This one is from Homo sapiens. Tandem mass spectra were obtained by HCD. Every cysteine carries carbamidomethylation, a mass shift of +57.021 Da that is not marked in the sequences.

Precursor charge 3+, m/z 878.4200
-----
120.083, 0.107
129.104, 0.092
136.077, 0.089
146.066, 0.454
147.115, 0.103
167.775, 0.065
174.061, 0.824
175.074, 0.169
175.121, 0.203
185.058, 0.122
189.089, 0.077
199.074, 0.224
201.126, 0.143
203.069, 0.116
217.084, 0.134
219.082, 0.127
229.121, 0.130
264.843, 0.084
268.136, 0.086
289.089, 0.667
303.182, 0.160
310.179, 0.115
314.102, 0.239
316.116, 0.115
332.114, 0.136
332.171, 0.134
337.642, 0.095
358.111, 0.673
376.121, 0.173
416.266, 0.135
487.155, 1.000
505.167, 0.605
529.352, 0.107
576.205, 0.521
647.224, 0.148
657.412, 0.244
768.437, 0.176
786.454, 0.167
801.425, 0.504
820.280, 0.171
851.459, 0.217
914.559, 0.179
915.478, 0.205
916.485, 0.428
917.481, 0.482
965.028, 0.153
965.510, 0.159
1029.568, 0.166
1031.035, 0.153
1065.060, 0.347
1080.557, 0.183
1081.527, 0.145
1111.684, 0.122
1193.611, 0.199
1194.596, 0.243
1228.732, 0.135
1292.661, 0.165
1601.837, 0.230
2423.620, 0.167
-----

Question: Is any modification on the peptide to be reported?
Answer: Yes, specifically acetylation on the N-terminus.

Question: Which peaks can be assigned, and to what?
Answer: y1 +R at 175.121, y2 +Q at 303.182, y3 +I at 416.266, y4 +L at 529.352, y5 +Q at 657.412, y6 +E at 786.454, y7 +K at 914.559, y14 at 1601.837, y14^2+ at 801.425, y19^2+ at 1065.060, b1 +[Acetyl]-M at 174.061, b2 +D at 289.089, b3 +S at 376.121, b4 +E at 505.167, b5 +A at 576.205, b7 +ED at 820.280, b3-H2O at 358.111, b4-H2O at 487.155, a1 at 146.066, DS-CO internal at 175.074, DS-H2O internal at 185.058, SE-CO internal at 189.089, SE-H2O internal at 199.074, SL internal at 201.126, DS internal at 203.069, SE internal at 217.084, DL internal at 229.121, DSE-H2O internal at 314.102, AED internal at 316.116, DSE internal at 332.114

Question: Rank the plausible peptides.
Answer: {"[Acetyl]-MDSEAEDLVGNSDSLNKEQLIQR": "99%"}

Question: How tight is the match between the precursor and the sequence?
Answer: Theoretical m/z 878.4168; mass error +3.6 ppm.

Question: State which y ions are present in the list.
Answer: y1, y2, y3, y4, y5, y6, y7, y14 and y19.

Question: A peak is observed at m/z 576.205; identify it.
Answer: m/z 576.205 is identified as b5, representing the first 5 residues (MDSEA), charge 1+.